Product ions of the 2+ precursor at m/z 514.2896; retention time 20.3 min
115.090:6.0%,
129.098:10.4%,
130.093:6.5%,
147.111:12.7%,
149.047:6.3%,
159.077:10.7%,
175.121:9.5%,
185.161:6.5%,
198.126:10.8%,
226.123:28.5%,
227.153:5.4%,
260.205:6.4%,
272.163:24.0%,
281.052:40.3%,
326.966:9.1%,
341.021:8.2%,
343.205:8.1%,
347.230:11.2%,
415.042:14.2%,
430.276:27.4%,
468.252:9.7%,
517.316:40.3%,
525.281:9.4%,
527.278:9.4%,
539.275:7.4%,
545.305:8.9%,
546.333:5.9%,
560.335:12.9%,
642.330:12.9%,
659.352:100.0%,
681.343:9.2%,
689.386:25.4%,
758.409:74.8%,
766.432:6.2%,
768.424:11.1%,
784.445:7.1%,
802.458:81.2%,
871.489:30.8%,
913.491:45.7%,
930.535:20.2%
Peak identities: 147.111 y1 | 347.230 y3 | 560.335 y5 | 689.386 y6 | 802.458 y7 | 930.535 y8 | 226.123 b2 | 468.252 b4 | 681.343 b6 | 272.163 y5-NH3++ | 784.445 y7-H2O | 913.491 y8-NH3 | 198.126 a2
Possible identities:
1. PQIENVTVK - good
2. PQEIDGIKK - speculative
Modifications: none
Calculated mass: 1026.5710 Da
Share of listed intensity explained: 38%
Bonds covered: 6 of 8
Precursor neutral mass: 1026.565 Da
Termini: one end was not made by the enzyme

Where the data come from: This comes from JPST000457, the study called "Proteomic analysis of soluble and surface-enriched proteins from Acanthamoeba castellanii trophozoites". Trophozoite soluble and surface-enriched protein fractions separated by SDS-PAGE; excised bands in-gel digested; peptides analysed by nanoESI LC-MS/MS. Sample conditions: organism: Acanthamoeba castellanii; material: trophozoite cells; method: SDS-PAGE gel bands, nanoESI LC-MS/MS. The peptides come from proteins digested with trypsin.